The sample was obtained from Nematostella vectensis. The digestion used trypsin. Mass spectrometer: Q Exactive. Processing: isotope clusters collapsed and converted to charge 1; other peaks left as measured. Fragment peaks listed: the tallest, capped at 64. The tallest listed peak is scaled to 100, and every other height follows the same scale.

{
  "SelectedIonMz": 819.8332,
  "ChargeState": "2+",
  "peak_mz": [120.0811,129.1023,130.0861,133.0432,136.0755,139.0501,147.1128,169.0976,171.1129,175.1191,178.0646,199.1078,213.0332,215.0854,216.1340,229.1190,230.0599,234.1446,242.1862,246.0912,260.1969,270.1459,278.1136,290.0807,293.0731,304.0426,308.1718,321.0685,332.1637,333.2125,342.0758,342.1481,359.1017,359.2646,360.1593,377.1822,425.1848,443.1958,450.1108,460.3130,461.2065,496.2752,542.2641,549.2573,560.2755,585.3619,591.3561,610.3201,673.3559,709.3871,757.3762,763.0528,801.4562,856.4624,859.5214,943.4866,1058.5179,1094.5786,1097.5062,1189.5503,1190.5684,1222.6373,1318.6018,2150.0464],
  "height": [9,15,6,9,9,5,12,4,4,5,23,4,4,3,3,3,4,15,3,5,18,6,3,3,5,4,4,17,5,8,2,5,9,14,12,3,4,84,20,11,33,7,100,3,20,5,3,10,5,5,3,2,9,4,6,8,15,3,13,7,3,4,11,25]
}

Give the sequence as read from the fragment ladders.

The precursor, m/z 819.8332 with charge state 2+, has neutral mass 1637.652 Da.

The y series goes from the C-terminus, and its starting value is water plus a proton (19.018):
y1 147.1128: +128.0950 = K
y2 234.1446: +87.0318 = S
y3 333.2125: +99.0679 = V
y4 496.2752: +163.0627 = Y
y5 610.3201: +114.0449 = N
y6 709.3871: +99.0670 = V
y7 856.4624: +147.0753 = F
y8 943.4866: +87.0242 = S
y9 1058.5179: +115.0313 = D
y10 1189.5503: +131.0324 = M
y11 1318.6018: +129.0515 = E
Interval from the last y ion to the full peptide (MH+): 320.06 = maybe C(+57.02) + C(+57.02)

Starting from a proton (1.007), the b series reads from the N-terminus:
b2 321.0685: +320.0612 = maybe C(+57.02) + C(+57.02)
b3 450.1108: +129.0423 = E

From these steps alone: <gap 320.0612>EMDSFVNYVSK.

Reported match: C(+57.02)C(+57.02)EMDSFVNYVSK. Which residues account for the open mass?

Gap 320.0612 -> C(+57.02)C(+57.02) (320.061)
Calculated mass 1637.652 Da; observed 1637.652 Da.

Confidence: confident
Marked peaks:
* 120.0811 = imm F
* 129.1023 = y1-H2O
* 130.0861 = y1-NH3
* 133.0432 = a1
* 136.0755 = imm Y
* 147.1128 = y1
* 216.1340 = y2-H2O
* 234.1446 = y2
* 293.0731 = a2
* 321.0685 = b2
* 333.2125 = y3
* 377.1822 = VNY internal
* 450.1108 = b3
* 496.2752 = y4
* 610.3201 = y5
* 709.3871 = y6
* 856.4624 = y7
* 943.4866 = y8
* 1058.5179 = y9
* 1189.5503 = y10
* 1318.6018 = y11